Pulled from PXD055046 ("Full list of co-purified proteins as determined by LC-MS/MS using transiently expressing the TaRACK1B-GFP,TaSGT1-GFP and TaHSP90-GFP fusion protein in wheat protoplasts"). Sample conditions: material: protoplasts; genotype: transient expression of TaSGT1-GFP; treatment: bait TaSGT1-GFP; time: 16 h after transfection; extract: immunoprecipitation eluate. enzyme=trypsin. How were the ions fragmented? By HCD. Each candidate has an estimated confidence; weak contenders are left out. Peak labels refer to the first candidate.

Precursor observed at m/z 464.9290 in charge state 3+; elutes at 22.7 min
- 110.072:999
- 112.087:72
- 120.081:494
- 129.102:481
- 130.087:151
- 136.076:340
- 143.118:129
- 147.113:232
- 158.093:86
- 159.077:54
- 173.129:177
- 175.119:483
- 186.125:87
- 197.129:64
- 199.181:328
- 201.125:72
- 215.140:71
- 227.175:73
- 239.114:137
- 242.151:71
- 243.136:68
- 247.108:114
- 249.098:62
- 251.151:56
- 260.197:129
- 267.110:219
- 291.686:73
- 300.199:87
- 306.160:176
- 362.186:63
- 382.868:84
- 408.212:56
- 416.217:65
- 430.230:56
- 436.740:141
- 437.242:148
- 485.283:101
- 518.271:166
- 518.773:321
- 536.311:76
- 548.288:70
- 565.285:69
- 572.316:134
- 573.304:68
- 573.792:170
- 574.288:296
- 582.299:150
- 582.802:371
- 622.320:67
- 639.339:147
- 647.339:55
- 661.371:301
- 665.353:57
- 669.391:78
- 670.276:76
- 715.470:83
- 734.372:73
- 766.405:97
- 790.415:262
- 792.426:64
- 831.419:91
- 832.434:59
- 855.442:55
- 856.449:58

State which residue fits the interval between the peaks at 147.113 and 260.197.
Gap: 113.084 | Match: leucine or isoleucine (L/I) | Residue mass: 113.084

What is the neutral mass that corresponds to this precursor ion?
In daltons, 1391.765, from (m/z − 1.00728) × 3.

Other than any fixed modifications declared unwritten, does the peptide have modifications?
Nope.

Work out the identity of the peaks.
147.11: y1; 260.20: y2; 536.31: y4; 665.35: y5; 766.41: y6; 129.10: b2^2; 130.09: y1-NH3; 647.34: y5-H2O; 120.08: immonium F

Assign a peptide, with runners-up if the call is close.
- KKQEITEFELK: 99%
Probably mixed in: HELLEMR (2+, m/z 464.24): 175.12: y1; 267.11: b2; 306.16: y2; 548.29: y4; 622.32: b5; 661.37: y5; 790.42: y6